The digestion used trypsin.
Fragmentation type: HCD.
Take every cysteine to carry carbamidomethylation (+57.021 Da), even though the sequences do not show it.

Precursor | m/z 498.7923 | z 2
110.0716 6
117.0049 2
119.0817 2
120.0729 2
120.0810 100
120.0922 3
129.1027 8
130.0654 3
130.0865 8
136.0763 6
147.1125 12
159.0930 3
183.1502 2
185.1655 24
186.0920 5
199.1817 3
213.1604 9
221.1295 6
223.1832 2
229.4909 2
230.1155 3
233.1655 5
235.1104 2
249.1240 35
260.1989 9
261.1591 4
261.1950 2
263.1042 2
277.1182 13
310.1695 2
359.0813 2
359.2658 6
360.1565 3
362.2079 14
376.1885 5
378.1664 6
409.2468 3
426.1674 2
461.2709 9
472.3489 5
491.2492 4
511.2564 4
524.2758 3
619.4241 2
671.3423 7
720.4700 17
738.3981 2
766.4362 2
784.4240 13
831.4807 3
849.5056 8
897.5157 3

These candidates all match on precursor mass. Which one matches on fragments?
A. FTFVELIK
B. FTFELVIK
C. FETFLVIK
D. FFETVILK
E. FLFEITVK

The answer is FETFLVIK, option C.

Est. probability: 99%
Assigned peaks: 120.08: imm F; 249.12: a2; 185.17: internal LV-CO; 720.47: y6; 362.21: internal TFL; 277.12: b2; 147.11: y1; 213.16: internal LV; 260.20: y2; 849.51: y7; 130.09: y1-NH3; 129.10: y1-H2O; 359.27: y3; 378.17: b3; 233.17: internal FL-CO; 472.35: y4; 261.16: internal FL; 491.25: internal ETFL; 360.16: b3-H2O; 619.42: y5